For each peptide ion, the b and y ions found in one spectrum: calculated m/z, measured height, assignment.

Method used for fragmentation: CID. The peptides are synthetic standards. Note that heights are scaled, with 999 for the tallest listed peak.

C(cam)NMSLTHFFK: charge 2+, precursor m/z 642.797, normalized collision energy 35
275.081 437 b2
294.181 937 y2
406.121 312 b3
440.240 62 y7^2+
441.250 500 y3
493.153 125 b4
496.210 125 b8^2+
505.760 187 y8^2+
562.781 187 y9^2+
569.744 125 b9^2+
578.309 562 y4
606.237 125 b5
679.356 687 y5
792.440 437 y6
844.344 312 b7
879.472 999 y7
991.412 375 b8
1010.513 749 y8
1138.481 562 b9

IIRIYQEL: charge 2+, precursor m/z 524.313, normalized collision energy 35
227.175 60 b2
248.684 10 b4^2+
261.145 100 y2
330.216 10 b5^2+
383.277 250 b3
389.203 110 y3
394.245 100 b6^2+
411.229 20 y6^2+
458.766 999 b7^2+
467.771 70 y7^2+
496.361 240 b4
552.266 60 y4
659.424 260 b5
665.350 140 y5
787.482 589 b6
821.452 210 y6
916.525 350 b7
934.536 30 y7

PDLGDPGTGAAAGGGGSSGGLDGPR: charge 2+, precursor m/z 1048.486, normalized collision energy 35
329.193 150 y3
383.193 20 b4
444.220 20 y4
498.219 340 b5
508.741 30 y12^2+
537.252 20 y13^2+
557.304 20 y5
614.326 20 y6
652.294 40 b7
671.347 100 y7
672.319 20 y17^2+
751.353 20 y19^2+
753.341 70 b8
758.379 70 y8
799.880 999 y20^2+
810.363 30 b9
845.411 60 y9
857.393 30 y21^2+
881.400 70 b10
885.904 40 y22^2+
902.433 100 y10
942.446 150 y23^2+
952.437 100 b11
959.454 120 y11
999.959 60 y24^2+
1016.476 310 y12
1023.474 130 b12
1073.497 330 y13
1080.496 50 b13
1137.517 60 b14
1144.534 210 y14
1194.539 20 b15
1215.571 160 y15
1251.560 30 b16
1286.608 70 y16
1338.592 30 b17
1343.630 160 y17
1425.624 40 b18
1444.677 50 y18
1501.699 30 y19
1539.667 20 b20
1598.752 759 y20
1652.751 20 b21
1713.779 10 y21
1767.778 170 b22
1770.800 20 y22

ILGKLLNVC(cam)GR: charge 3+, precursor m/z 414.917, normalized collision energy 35
227.175 120 b2
303.145 10 y5^2+
392.171 60 y3
491.239 30 y4
508.787 999 y9^2+
565.329 430 y10^2+

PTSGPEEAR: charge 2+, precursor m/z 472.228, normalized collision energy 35
175.119 49 y1
199.108 197 b2
246.156 259 y2
286.140 49 b3
301.151 49 y5^2+
329.661 49 y6^2+
343.161 49 b4
373.177 62 y7^2+
375.199 74 y3
423.701 123 y8^2+
440.214 160 b5
504.241 37 y4
569.257 49 b6
601.294 197 y5
658.315 259 y6
698.299 148 b7
745.348 999 y7
769.336 37 b8
846.395 197 y8

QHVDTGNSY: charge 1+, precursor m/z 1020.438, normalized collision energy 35
365.193 466 b3
480.220 100 b4
541.225 466 y5
581.268 200 b5
638.289 599 b6
656.252 833 y6
752.332 400 b7
755.321 999 y7
839.364 733 b8
892.380 200 y8

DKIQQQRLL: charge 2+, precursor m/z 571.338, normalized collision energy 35
244.129 130 b2
245.186 30 y2
329.206 30 y5^2+
357.213 240 b3
401.287 170 y3
449.777 360 y7^2+
485.272 50 b4
505.791 490 b8^2+
513.825 400 y8^2+
529.346 280 y4
613.330 30 b5
657.404 460 y5
741.389 30 b6
785.463 999 y6
897.490 40 b7
898.547 679 y7